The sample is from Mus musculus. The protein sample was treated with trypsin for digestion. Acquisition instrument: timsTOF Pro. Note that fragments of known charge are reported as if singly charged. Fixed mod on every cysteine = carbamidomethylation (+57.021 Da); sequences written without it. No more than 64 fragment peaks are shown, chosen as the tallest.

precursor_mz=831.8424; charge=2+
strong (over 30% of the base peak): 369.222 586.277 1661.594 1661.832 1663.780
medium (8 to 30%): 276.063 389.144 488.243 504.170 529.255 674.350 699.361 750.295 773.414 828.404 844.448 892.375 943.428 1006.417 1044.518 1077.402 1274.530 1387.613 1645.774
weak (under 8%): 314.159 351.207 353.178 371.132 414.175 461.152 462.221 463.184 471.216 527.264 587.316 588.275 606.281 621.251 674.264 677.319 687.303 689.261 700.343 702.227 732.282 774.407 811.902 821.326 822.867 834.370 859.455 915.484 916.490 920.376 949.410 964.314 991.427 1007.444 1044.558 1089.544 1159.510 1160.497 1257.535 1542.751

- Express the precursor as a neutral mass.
  1661.670 Da; that is (m/z − 1.00728) times 2.

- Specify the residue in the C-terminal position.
  Arginine (R).

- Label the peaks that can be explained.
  {"y3+": 369.222, "y4+": 529.255, "y5+": 586.277, "y6+": 699.361, "y7+": 828.404, "y8+": 943.428, "y10+": 1159.510, "y11+": 1274.530, "y12+": 1387.613, "b2+": 276.063, "b3+": 389.144, "b4+": 504.170, "b8+": 964.314, "b9+": 1077.402, "b3-H2O+": 371.132, "b6-H2O+": 702.227, "internal DTDE": 461.152}

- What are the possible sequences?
  DCLDDTDEIGCPPR
Confidence: very high
Alternative assignments: nothing close

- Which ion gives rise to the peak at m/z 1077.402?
  The m/z 1077.402 peak is b9+, meaning the first 9 residues (DCLDDTDEI), charge 1+.